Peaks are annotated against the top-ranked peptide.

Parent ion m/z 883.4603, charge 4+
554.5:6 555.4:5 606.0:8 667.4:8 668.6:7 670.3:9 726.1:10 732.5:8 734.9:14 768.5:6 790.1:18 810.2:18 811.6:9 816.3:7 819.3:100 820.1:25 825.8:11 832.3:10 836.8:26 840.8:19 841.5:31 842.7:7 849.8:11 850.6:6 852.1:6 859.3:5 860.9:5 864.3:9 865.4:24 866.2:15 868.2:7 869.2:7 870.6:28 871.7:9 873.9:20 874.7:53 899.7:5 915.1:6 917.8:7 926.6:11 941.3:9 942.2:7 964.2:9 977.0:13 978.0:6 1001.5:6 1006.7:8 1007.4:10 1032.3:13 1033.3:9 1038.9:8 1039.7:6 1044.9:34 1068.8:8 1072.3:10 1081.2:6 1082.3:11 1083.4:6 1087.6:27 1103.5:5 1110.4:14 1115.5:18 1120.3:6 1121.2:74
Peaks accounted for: 1121.2 (y31+++), 1044.9 (y28+++), 790.1 (b15++), 977.0 (y18++), 825.8 (b16++), 732.5 (b14++), 667.4 (y6), 554.5 (y5)
Best candidate: GITGALELHLDKTNDAIADDEKNNTTLIHVNGK, probability 98%
Modifications: none; Theoretical neutral mass: 3529.8013 Da; Bond coverage: 7 of 32

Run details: The study's record names Bathymodiolus thermophilus and Bathymodiolus azoricus. The sample: material: gill tissue. Enzymatic digestion was performed using trypsin. Fragment m/z values are accurate only to about 0.5.